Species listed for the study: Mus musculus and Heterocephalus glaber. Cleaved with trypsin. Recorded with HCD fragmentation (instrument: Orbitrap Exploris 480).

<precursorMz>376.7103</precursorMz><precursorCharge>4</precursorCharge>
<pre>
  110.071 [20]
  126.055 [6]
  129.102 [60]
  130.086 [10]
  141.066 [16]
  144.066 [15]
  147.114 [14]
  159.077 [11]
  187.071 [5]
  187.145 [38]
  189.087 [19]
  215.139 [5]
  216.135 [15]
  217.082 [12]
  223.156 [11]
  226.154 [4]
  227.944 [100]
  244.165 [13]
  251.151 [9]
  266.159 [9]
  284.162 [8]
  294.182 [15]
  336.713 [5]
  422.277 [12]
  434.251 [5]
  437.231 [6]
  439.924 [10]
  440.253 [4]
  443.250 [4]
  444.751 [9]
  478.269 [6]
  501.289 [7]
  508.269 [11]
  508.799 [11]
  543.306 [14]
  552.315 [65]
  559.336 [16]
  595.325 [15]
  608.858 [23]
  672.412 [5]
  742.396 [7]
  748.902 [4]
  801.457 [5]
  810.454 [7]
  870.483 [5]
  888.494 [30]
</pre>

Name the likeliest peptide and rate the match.
* ADTISKSELHKFK (prob. 99%)

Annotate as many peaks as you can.
y1 at 147.114, y2 at 294.182, y3 at 422.277, y4 at 559.336, y5(2+) at 336.713, y6 at 801.457, y7 at 888.494, y7(2+) at 444.751, y8(2+) at 508.799, y9(2+) at 552.315, y10(2+) at 608.858, y11(3+) at 439.924, y12(3+) at 478.269, b2 at 187.071, y1-H2O at 129.102, y1-NH3 at 130.086, y7-H2O at 870.483, y9-H2O(2+) at 543.306, a2 at 159.077, int(TI-CO) at 187.145, int(DT-CO) at 189.087, int(TI) at 215.139, int(SK) at 216.135, int(DT) at 217.082, int(LH-CO) at 223.156, int(LH) at 251.151, int(HK) at 266.159, imm H at 110.071

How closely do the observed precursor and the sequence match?
The mass error is +1.9 ppm, as the calculated m/z is 376.7096.

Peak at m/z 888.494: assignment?
What appears at m/z 888.494 is y7, namely the last 7 residues (SELHKFK), charge 1+.